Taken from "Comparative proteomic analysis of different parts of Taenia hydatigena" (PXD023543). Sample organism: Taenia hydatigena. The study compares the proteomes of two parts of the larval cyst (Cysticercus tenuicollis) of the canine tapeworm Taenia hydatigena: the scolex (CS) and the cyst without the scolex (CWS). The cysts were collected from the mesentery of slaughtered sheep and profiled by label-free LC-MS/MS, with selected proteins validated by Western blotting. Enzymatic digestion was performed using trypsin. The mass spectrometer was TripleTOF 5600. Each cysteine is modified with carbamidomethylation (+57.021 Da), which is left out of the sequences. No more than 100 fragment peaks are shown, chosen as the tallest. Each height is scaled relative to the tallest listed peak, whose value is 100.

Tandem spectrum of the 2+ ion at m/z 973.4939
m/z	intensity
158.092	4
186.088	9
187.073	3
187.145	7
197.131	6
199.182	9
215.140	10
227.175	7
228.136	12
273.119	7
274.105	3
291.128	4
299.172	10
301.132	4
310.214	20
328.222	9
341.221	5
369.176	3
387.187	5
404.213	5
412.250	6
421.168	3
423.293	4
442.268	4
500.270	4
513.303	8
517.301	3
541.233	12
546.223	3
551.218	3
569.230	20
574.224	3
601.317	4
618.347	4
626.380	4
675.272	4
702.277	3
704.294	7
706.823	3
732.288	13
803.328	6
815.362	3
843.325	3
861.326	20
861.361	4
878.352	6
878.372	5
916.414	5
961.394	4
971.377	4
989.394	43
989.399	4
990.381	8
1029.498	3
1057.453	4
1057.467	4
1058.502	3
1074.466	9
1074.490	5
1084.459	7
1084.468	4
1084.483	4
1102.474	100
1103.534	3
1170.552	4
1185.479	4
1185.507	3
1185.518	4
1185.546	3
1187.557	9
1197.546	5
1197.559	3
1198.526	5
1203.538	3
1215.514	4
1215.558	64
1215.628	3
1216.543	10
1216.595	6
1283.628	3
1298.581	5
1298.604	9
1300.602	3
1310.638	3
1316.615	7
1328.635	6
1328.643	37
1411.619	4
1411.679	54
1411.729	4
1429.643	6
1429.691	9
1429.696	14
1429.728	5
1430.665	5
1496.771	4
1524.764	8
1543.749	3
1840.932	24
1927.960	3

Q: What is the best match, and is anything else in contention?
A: GETSGHYEQLLLTLLNAS
Estimated confidence: 0.99
Runners-up: none close

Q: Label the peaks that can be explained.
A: 158.092 [internal NA-CO]; 186.088 [internal NA]; 187.073 [b2]; 187.145 [internal LT-CO]; 199.182 [internal LL-CO]; 215.140 [internal LT]; 227.175 [internal LL]; 273.119 [y3-H2O]; 274.105 [y3-NH3]; 291.128 [y3]; 299.172 [internal LNA]; 310.214 [internal LLT-H2O]; 328.222 [internal LLT]; 387.187 [y4-NH3]; 404.213 [y4]; 421.168 [internal YEQ]; 500.270 [y5-NH3]; 517.301 [y5]; 541.233 [a6]; 551.218 [b6-H2O]; 569.230 [b6]; 601.317 [y6-NH3]; 618.347 [y6]; 704.294 [a7]; 732.288 [b7]; 843.325 [b8-H2O]; 861.326 [b8]; 961.394 [a9]; 971.377 [b9-H2O]; 989.394 [b9]; 1084.468 [b10-H2O]; 1102.474 [b10]; 1187.557 [a11]; 1197.559 [b11-H2O]; 1198.526 [b11-NH3]; 1215.558 [b11]; 1310.638 [b12-H2O]; 1328.643 [b12]; 1411.679 [b13-H2O]; 1429.696 [b13]; 1524.764 [b14-H2O]; 1840.932 [b17]

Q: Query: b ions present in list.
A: b2, b6, b7, b8, b9, b10, b11, b12, b13 and b17.